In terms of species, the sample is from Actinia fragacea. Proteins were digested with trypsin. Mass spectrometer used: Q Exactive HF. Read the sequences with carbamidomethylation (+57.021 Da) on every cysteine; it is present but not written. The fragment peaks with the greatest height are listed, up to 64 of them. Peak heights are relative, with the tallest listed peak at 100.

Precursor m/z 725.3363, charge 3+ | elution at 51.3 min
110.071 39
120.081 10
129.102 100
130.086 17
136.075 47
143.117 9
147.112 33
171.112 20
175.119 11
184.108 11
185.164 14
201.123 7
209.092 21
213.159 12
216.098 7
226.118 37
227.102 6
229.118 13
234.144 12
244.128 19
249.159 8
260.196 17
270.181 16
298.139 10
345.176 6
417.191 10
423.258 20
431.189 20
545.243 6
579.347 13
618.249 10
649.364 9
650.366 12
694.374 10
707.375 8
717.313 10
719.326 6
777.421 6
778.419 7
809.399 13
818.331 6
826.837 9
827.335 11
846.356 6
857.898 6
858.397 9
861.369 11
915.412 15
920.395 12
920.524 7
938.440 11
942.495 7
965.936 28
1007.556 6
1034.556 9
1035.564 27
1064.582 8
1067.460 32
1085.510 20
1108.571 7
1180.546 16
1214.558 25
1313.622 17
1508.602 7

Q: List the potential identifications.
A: DKTDTYHVEFEDDGVYLK
Est. probability: 0.99

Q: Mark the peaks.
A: {"y1": 147.11, "y2": 260.20, "y3": 423.26, "y5": 579.35, "y6": 694.37, "y7": 809.40, "y8": 938.44, "y9": 1085.51, "y10": 1214.56, "y11": 1313.62, "y14^2": 857.90, "y15^2": 915.41, "y16^2": 965.94, "b2": 244.13, "b3": 345.18, "b7": 861.37, "b7^2": 431.19, "b9^2": 545.24, "b14^2": 826.84, "y1-H2O": 129.10, "y1-NH3": 130.09, "b2-H2O": 226.12, "b2-NH3": 227.10, "prec-H2O^3": 719.33, "VE-CO internal": 201.12, "VE internal": 229.12, "immonium H": 110.07, "immonium F": 120.08, "immonium Y": 136.08, "b14^2 isotope": 827.34, "y14^2 isotope": 858.40}

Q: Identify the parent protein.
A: Multiple C2 and transmembrane domain-containing protein 1-like isoform X1 (LOC116295532, A0A6P8HV89, Actinia tenebrosa), residues 95 to 112.

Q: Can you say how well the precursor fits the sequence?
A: The error is +0.9 ppm relative to the theoretical m/z of 725.3357.

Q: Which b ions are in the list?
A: b2, b3, b7, b9 and b14.